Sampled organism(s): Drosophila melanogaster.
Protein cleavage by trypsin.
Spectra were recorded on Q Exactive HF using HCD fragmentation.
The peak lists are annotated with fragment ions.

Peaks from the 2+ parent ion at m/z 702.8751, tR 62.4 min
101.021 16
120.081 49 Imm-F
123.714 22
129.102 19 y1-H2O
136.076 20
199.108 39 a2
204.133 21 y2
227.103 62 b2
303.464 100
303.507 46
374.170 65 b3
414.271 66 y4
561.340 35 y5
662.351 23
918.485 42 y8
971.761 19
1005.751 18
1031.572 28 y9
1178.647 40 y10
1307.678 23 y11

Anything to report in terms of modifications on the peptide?
Modifications to report: none.

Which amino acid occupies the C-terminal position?
K (lysine).

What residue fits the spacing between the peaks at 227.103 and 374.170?
It works out to 147.067, which fits phenylalanine (F) (residue mass 147.068).

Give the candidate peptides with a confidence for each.
PEFIELDFPLGK, probability 0.99

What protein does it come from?
LD21067p (PAPLA1, Q9VLS7), residues 1923 to 1934.

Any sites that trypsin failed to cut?
None were missed.

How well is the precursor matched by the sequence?
Theoretical m/z 702.8741; mass error +1.4 ppm.